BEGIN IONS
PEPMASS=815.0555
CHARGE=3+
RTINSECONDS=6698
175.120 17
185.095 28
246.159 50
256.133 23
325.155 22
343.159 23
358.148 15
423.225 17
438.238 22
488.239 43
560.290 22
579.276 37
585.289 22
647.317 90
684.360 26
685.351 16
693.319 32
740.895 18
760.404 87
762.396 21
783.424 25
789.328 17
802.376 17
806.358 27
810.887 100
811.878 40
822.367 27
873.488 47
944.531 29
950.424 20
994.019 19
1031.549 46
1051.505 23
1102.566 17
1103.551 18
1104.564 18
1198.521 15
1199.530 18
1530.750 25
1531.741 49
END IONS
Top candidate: GYFNNNIPPVEFTQENPFC(cam)R
Conf.: 0.90
PTMs: carbamidomethylation on C19
Chemical formula: C110H155N29O33S
Calculated mass: 2442.1063 Da
Mass error: +15.7 ppm
Share of listed intensity explained: 24%
Bond coverage: 6 of 19
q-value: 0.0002
From protein: Nucleoporin p54 (NUP54, Q7Z3B4)
Protein positions: 153-172
Residues the ladder does not order: G1-I7, P8-T13, P17-C19
Fragment annotation:
810.887  y13++
579.276  y4+
693.319  y5+
822.367  y6+
806.358  b7-NH3+
950.424  y7+
802.376  y13-NH3++
423.225  int(PPVE)
175.120  y1+
Likely also present: SPASIEVVKPMEAASAILSQADAR (3+), giving b2+ 185.095, y2+ 246.159, b3+ 256.133, b6+ 585.289, y6+ 647.317, b7+ 684.360, y7+ 760.404, y8+ 873.488

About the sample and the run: Sample origin: Homo sapiens. Sample conditions: strain: HK-2; material: cells. Protease for the digest: trypsin. Instrument = Q Exactive; fragmentation = HCD.